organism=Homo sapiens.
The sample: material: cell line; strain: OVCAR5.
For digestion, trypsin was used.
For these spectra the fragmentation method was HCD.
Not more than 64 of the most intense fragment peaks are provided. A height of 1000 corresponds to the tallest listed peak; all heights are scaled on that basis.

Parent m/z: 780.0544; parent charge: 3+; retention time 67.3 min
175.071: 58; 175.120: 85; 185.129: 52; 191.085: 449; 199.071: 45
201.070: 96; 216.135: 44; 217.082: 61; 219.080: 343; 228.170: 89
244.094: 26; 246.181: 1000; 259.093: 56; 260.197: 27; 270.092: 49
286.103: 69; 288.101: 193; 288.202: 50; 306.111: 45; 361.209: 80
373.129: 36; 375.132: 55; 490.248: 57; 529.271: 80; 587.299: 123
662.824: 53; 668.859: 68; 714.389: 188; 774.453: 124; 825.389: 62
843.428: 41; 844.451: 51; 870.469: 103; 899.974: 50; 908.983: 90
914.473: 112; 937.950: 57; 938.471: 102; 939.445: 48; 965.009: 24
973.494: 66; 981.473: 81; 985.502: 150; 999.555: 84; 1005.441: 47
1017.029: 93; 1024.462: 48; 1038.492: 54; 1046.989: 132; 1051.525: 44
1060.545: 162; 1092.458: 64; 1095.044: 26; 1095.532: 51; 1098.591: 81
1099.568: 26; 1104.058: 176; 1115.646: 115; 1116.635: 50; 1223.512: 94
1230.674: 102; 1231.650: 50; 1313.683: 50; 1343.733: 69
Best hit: MSSSEEESKIDLLDRKEDVK
Certainty: 0.99
Modifications: none
Backbone bonds with an ion: 13 of 19
Species: Homo sapiens
Order taken from the database: E7-K9, L12-D14, R15-K16, V19-K20
Interpreted peaks: 246.181 (y2), 361.209 (y3), 490.248 (y4), 774.453 (y6), 1115.646 (y9), 1230.674 (y10), 1343.733 (y11), 844.451 (y14++), 908.983 (y15++), 973.494 (y16++), 1017.029 (y17++), 1060.545 (y18++), 1104.058 (y19++), 219.080 (b2), 306.111 (b3), 1223.512 (b11), 1046.989 (b18++), 228.170 (y2-H2O), 899.974 (y15-H2O++), 965.009 (y16-NH3++), 1051.525 (y18-H2O++), 1095.044 (y19-H2O++), 1095.532 (y19-NH3++), 201.070 (b2-H2O), 288.101 (b3-H2O), 375.132 (b4-H2O), 1038.492 (b18-NH3++), 191.085 (a2), 175.071 (internal SS), 199.071 (internal SE-H2O), 216.135 (internal SK), 217.082 (internal SE), 259.093 (internal EE), 529.271 (internal DRKE)